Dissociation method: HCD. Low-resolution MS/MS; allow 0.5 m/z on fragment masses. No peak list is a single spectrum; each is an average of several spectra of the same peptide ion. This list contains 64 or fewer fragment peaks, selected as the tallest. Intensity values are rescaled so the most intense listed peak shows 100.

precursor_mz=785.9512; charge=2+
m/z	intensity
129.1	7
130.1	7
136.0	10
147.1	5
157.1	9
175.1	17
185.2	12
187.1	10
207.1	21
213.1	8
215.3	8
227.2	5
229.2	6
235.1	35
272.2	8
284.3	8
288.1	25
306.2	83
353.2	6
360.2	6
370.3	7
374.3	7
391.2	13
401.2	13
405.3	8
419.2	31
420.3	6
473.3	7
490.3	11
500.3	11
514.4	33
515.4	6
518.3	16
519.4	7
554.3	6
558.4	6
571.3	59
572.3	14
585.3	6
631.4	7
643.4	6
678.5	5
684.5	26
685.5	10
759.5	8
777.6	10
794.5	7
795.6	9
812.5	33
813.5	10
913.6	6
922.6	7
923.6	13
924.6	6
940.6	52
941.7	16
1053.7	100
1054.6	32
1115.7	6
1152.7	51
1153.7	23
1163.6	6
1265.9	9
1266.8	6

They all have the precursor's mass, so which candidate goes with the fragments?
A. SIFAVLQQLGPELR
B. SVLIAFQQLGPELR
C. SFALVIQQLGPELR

It is C, SFALVIQQLGPELR. Matched b and y ions by option: 14 for A, 10 for B and 16 for C.

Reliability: 0.99
Annotated peaks: 157.1 y1-H2O, 175.1 y1, 207.1 a2, 235.1 b2, 288.1 b3-H2O, 306.2 b3, 391.2 a4, 401.2 b4-H2O, 419.2 b4, 420.3 b4 M+1, 490.3 a5, 500.3 b5-H2O, 514.4 y4, 515.4 y4 M+1, 518.3 b5, 519.4 b5 M+1, 554.3 y5-NH3, 571.3 y5, 572.3 y5 M+1, 631.4 b6, 684.5 y6, 685.5 y6 M+1, 759.5 b7, 794.5 y7-H2O, 812.5 y7, 813.5 y7 M+1, 922.6 y8-H2O, 923.6 y8-NH3, 924.6 y8-NH3 M+1, 940.6 y8, 941.7 y8 M+1, 1053.7 y9, 1054.6 y9 M+1, 1152.7 y10, 1153.7 y10 M+1, 1265.9 y11